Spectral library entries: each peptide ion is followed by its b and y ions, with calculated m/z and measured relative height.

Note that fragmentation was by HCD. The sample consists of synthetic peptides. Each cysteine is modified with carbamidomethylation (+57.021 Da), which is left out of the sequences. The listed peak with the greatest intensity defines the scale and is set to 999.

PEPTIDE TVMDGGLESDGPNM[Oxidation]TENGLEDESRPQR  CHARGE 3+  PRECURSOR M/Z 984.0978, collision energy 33
(175.12,118) = y1
(201.12,780) = b2
(386.71,72) = y6²⁺
(400.23,125) = y3
(593.79,64) = y10²⁺
(643.36,70) = y5
(650.82,99) = y11²⁺
(715.34,65) = y12²⁺
(765.86,86) = y13²⁺
(772.41,229) = y6
(887.43,69) = y7
(944.93,115) = y16²⁺
(973.44,999) = y17²⁺
(1074.47,271) = y19²⁺
(1138.99,209) = y20²⁺
(1195.53,116) = y21²⁺
(1252.55,183) = y23²⁺
(1310.06,129) = y24²⁺
(1375.59,77) = y25²⁺

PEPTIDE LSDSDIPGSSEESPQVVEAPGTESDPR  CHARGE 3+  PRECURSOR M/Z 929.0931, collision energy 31
(175.12,67) = y1
(201.12,67) = b2
(272.17,999) = y2
(316.15,101) = b3
(387.20,18) = y3
(403.18,19) = b4
(429.70,21) = y8²⁺
(465.22,15) = y9²⁺
(474.23,15) = y4
(518.21,264) = b5
(631.29,227) = b6
(704.32,13) = y6
(728.35,7) = b7
(741.37,7) = y14²⁺
(761.34,45) = y7
(858.40,457) = y8
(872.40,15) = b9
(913.92,6) = y17²⁺
(959.43,13) = b10
(1029.47,7) = y20²⁺
(1058.47,103) = y10
(1077.99,13) = y21²⁺
(1157.54,93) = y11
(1256.61,41) = y12
(1304.55,10) = b13
(1384.67,2) = y13
(1481.72,39) = y14
(1529.66,11) = b15
(1856.84,2) = b18
(1927.88,2) = b19

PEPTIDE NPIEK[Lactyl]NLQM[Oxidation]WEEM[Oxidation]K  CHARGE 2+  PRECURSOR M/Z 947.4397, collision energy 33
(147.11,486) = y1
(212.10,999) = b2
(294.15,314) = y2
(325.19,665) = b3
(423.19,215) = y3
(454.23,359) = b4
(552.23,173) = y4
(654.35,199) = b5
(738.31,204) = y5
(881.47,174) = b7
(885.35,171) = y6

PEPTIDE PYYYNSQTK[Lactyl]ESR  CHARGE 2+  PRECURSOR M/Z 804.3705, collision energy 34
(175.12,94) = y1
(261.12,903) = b2
(262.15,197) = y2
(391.19,92) = y3
(424.19,376) = b3
(587.25,57) = b4
(591.31,80) = y4
(692.36,190) = y5
(701.29,19) = b5
(820.42,160) = y6
(907.45,462) = y7
(1021.49,700) = y8
(1184.55,879) = y9
(1347.62,999) = y10
(1510.68,270) = y11

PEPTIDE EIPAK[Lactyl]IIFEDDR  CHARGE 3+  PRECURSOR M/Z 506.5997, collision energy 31
(175.12,295) = y1
(243.13,107) = b2
(290.15,422) = y2
(306.17,31) = b5²⁺
(340.19,12) = b3
(341.15,26) = y5²⁺
(397.69,5) = y6²⁺
(405.17,164) = y3
(454.23,31) = y7²⁺
(534.22,291) = y4
(557.31,19) = b9²⁺
(611.34,214) = b5
(638.33,102) = y10²⁺
(672.34,3) = b11²⁺
(681.28,999) = y5
(724.42,126) = b6
(794.37,244) = y6
(837.51,36) = b7
(907.45,117) = y7
(1107.57,35) = y8
(1178.61,11) = y9

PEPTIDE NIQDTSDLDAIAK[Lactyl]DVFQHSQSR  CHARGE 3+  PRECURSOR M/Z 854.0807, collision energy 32
(175.12,166) = y1
(228.13,976) = b2
(262.15,189) = y2
(307.65,43) = y5²⁺
(356.19,233) = b3
(371.68,9) = y6²⁺
(390.21,100) = y3
(445.22,81) = y7²⁺
(471.22,123) = b4
(477.24,550) = y4
(494.75,67) = y8²⁺
(552.27,46) = y9²⁺
(572.27,54) = b5
(614.30,623) = y5
(652.32,72) = y10²⁺
(659.30,17) = b6
(687.84,319) = y11²⁺
(742.36,393) = y6
(744.38,230) = y12²⁺
(779.90,375) = y13²⁺
(837.42,357) = y14²⁺
(889.43,614) = y7
(893.96,256) = y15²⁺
(951.47,200) = y16²⁺
(988.50,236) = y8
(994.99,211) = y17²⁺
(1002.44,13) = b9
(1045.51,339) = y18²⁺
(1103.02,624) = y19²⁺
(1103.52,999) = y9
(1150.05,85) = b20²⁺
(1167.05,323) = y20²⁺
(1303.64,423) = y10
(1374.68,714) = y11
(1487.76,164) = y12
(1558.80,150) = y13
(1673.82,45) = y14
(1786.91,42) = y15

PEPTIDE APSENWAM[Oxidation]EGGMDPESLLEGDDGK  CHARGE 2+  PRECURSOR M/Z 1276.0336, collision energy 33
(169.10,127) = b2
(204.13,517) = y2
(319.16,297) = y3
(434.19,167) = y4
(491.21,625) = y5
(499.21,197) = b5
(620.25,575) = y6
(685.29,227) = b6
(733.34,560) = y7
(846.42,231) = y8
(933.45,245) = y9
(1159.55,999) = y11
(1519.66,229) = y15

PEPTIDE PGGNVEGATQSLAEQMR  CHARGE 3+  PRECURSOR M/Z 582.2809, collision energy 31
(155.08,302) = b2
(175.12,999) = y1
(212.10,266) = b3
(306.16,227) = y2
(317.65,30) = y5²⁺
(326.15,27) = b4
(434.22,190) = y3
(554.26,172) = b6
(563.26,450) = y4
(567.78,9) = y10²⁺
(611.28,52) = b7
(634.30,759) = y5
(682.32,32) = b8
(747.38,233) = y6
(767.37,10) = y14²⁺
(783.36,26) = b9
(834.41,415) = y7
(962.47,31) = y8
(998.45,40) = b11
(1191.58,11) = y11

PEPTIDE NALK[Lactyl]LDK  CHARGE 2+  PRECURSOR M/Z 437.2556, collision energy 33
(147.11,462) = y1
(186.09,381) = b2
(262.14,39) = y2
(288.17,21) = y4²⁺
(299.17,117) = b3
(344.72,74) = y5²⁺
(375.22,238) = y3
(380.23,29) = y6²⁺
(575.34,999) = y4
(688.42,760) = y5
(759.46,220) = y6

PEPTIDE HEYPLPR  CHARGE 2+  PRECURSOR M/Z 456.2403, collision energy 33
(175.12,999) = y1
(241.66,19) = y4²⁺
(267.11,508) = b2
(272.17,194) = y2
(430.17,74) = b3
(482.31,571) = y4
(640.31,29) = b5
(645.37,802) = y5
(774.41,545) = y6

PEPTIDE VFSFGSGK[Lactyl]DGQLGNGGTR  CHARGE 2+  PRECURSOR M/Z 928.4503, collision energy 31
(175.12,571) = y1
(247.14,380) = b2
(333.19,138) = y3
(334.18,531) = b3
(390.21,443) = y4
(504.25,379) = y5
(561.27,693) = y6
(587.79,62) = y11²⁺
(591.77,81) = b11²⁺
(616.30,17) = y12²⁺
(648.32,126) = b12²⁺
(659.82,73) = y13²⁺
(674.36,763) = y7
(688.33,381) = y14²⁺
(761.87,77) = y15²⁺
(762.36,31) = b15²⁺
(802.42,50) = y8
(859.44,999) = y9
(882.44,11) = b8
(974.47,796) = y10
(997.46,43) = b9
(1174.58,85) = y11
(1182.54,22) = b11
(1231.60,373) = y12
(1318.63,178) = y13
(1375.66,598) = y14
(1523.71,82) = b15
(1609.76,104) = y16